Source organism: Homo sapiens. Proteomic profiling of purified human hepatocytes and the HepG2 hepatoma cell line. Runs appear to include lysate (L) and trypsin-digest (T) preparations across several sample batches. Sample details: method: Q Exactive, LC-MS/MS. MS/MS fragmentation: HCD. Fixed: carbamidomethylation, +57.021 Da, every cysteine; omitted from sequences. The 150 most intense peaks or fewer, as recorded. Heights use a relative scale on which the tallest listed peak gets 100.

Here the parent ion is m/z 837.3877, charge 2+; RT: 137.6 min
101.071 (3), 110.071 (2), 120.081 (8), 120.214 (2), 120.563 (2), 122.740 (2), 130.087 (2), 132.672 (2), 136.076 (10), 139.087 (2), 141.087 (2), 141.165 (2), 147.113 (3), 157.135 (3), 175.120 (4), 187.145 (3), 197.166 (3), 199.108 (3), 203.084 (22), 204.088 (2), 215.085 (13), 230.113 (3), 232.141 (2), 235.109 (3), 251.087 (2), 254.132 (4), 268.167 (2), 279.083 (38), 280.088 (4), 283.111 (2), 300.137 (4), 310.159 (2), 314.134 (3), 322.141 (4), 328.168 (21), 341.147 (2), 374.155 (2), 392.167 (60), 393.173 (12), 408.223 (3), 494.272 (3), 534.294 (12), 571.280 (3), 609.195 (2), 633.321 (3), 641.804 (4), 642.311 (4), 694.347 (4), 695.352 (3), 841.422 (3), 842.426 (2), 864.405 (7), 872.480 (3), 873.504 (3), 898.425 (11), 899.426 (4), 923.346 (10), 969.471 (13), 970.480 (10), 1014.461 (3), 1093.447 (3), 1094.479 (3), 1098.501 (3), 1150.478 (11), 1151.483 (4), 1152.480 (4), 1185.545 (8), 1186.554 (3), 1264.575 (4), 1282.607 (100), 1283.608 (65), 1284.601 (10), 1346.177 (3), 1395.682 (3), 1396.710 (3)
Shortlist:
1. M(ox)MLPSEAGFAEYVGR: 75%
2. MM(ox)LPSEAGFAEYVGR: 25%
Protein: Thiosulfate sulfurtransferase (TST, Q16762)
Organism: Homo sapiens
Observed mass: 1672.761 Da
Labelled peaks (top candidate): 120.08 = Imm-F, 136.08 = Imm-Y, 175.12 = y1, 215.09 = b2-CH4SO, 232.14 = y2, 251.09 = a2, 279.08 = b2, 280.09 = b2 isotope, 314.13 = PSE internal, 328.17 = b3-CH4SO, 374.16 = b3-H2O, 392.17 = b3, 393.17 = b3 isotope, 494.27 = y4, 641.80 = y12 2+, 642.31 = y12 2+ isotope, 694.35 = y6, 695.35 = y6 isotope, 841.42 = y7, 842.43 = y7 isotope, 898.43 = y8, 899.43 = y8 isotope, 969.47 = y9, 970.48 = y9 isotope, 1098.50 = y10, 1185.55 = y11, 1186.55 = y11 isotope, 1264.58 = y12-H2O, 1282.61 = y12, 1283.61 = y12 isotope, 1284.60 = y12 2nd isotope, 1395.68 = y13